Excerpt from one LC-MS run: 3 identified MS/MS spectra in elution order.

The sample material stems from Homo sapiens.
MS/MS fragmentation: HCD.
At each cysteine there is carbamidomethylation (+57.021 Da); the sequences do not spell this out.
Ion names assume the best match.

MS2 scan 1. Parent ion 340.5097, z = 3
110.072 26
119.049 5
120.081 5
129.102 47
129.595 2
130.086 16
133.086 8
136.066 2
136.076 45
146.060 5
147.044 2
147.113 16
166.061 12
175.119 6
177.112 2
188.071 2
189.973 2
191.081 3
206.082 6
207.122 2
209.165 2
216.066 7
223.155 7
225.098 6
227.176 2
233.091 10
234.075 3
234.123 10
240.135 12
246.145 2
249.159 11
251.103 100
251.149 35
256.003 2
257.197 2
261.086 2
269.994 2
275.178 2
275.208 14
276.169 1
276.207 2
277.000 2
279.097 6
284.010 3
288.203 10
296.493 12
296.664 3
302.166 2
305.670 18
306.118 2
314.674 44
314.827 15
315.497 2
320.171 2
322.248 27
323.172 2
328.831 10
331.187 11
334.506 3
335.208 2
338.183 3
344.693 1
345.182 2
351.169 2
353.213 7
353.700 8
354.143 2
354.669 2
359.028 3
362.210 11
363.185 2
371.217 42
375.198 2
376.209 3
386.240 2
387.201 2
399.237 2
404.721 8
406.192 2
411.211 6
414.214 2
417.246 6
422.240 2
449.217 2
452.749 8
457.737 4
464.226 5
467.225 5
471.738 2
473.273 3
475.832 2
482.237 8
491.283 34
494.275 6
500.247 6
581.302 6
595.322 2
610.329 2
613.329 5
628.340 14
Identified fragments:
- 110.072: imm H
- 129.102: y1-H2O
- 129.595: y2-NH3++
- 130.086: y1-NH3
- 136.076: imm Y
- 147.113: y1
- 223.155: internal LH-CO
- 225.098: internal HS
- 246.145: y4++
- 251.103: a2
- 251.149: internal LH
- 257.197: y2-H2O
- 261.086: b2-H2O
- 275.208: y2
- 279.097: b2
- 302.166: y7+++
- 305.670: y5-H2O++
- 314.674: y5++
- 320.171: internal LHS-H2O
- 334.506: precursor-H2O+++
- 338.183: internal LHS
- 354.143: internal HSE
- 362.210: y6-H2O++
- 371.217: y6++
- 386.240: y3-H2O
- 414.214: internal YLH
- 452.749: y7++
- 467.225: internal LHSE
- 473.273: y4-H2O
- 482.237: internal HSEK
- 491.283: y4
- 610.329: y5-H2O
- 628.340: y5
Match: DYLHSEKK 99%
Elemental formula: C45H70N12O15; Intensity explained: 62%

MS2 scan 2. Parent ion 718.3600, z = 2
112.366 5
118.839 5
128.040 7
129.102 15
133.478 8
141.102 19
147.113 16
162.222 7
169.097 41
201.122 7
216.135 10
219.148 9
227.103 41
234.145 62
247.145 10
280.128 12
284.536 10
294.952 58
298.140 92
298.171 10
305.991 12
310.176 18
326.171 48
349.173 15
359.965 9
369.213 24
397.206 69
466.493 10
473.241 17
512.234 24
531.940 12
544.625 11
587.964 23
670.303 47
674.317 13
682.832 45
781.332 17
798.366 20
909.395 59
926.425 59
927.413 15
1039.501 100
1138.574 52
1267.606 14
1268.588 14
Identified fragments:
- 129.102: y1-H2O
- 141.102: a2
- 147.113: y1
- 169.097: b2
- 216.135: y2-H2O
- 227.103: internal PE
- 234.145: y2
- 280.128: b3-H2O
- 298.140: b3
- 326.171: internal PEV
- 349.173: y3
- 369.213: a4
- 397.206: b4
- 512.234: y4
- 670.303: y6
- 674.317: y12-NH3++
- 682.832: y12++
- 781.332: y7-NH3
- 798.366: y7
- 909.395: y8-NH3
- 926.425: y8
- 1039.501: y9
- 1138.574: y10
- 1267.606: y11
Match: APEVIQQSAYDSK 99%
Elemental formula: C62H98N16O23; Intensity explained: 77%

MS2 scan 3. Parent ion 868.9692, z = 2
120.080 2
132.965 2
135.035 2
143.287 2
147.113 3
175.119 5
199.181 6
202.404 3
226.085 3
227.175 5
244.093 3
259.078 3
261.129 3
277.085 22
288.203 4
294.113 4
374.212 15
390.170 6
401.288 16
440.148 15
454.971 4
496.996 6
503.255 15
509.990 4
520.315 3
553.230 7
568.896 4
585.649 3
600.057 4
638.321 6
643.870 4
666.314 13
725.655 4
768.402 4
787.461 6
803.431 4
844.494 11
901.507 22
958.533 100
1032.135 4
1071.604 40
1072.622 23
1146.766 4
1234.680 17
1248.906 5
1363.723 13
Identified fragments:
- 175.119: y1
- 199.181: a2
- 227.175: b2
- 261.129: internal IM[+15.9949]
- 277.085: internal M[+15.9949]E
- 288.203: y2
- 374.212: b3
- 390.170: internal IM[+15.9949]E
- 401.288: y3
- 440.148: internal M[+15.9949]EY
- 503.255: b4
- 553.230: internal IM[+15.9949]EY
- 638.321: a5
- 666.314: b5
- 787.461: y7
- 803.431: y15-H2O++
- 844.494: y8
- 901.507: y9
- 958.533: y10
- 1071.604: y11
- 1234.680: y12
- 1363.723: y13
Match: IIM[+15.9949]EYLGGGSALDLLR 99%
Elemental formula: C77H129N19O24S; Intensity explained: 78%